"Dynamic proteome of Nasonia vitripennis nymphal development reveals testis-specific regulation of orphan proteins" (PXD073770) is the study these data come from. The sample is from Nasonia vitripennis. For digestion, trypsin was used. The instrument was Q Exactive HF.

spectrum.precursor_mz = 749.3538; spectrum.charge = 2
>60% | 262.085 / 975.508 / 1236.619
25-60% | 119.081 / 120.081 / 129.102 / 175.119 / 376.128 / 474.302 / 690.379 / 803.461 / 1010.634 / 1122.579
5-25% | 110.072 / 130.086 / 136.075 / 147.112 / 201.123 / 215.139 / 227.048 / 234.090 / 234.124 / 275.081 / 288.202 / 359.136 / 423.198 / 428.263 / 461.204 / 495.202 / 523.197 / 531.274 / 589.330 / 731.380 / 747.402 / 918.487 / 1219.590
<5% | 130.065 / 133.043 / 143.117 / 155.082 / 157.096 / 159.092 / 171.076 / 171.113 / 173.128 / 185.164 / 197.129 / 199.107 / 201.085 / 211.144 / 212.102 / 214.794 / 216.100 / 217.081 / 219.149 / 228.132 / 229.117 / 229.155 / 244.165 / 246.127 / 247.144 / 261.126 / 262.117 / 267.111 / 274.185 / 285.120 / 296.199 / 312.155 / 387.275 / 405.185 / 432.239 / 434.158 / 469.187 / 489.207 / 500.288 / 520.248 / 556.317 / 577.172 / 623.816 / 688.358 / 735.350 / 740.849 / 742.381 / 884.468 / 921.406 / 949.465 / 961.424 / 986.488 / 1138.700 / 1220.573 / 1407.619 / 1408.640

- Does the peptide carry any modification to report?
  Yes (carbamidomethylation on C2).

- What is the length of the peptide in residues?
  It contains 13 residues.

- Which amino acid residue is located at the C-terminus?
  It is arginine (R).

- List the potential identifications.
  TC[Carbamidomethyl]NFGDLTDSLVR, very strong

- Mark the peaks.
  y9 at 975.508, y11 at 1236.619, b2 at 262.085, y10 at 1122.579, imm(F) at 120.081, y7 at 803.461, y1 at 175.119, y6 at 690.379, y4 at 474.302, b3 at 376.128, y8 at 918.487, y5 at 589.330, a2 at 234.090, y11-NH3 at 1219.590, internal-NF-CO at 234.124, internal-C[Carbamidomethyl]N at 275.081, a4 at 495.202, internal-LT at 215.139, b4 at 523.197, internal-SL at 201.123, internal-NF at 262.117, internal-SL-CO at 173.128, y2 at 274.185, imm(C(cam)) at 133.043, y3 at 387.275, internal-TD at 217.081, internal-DL at 229.117, internal-LT-H2O at 197.129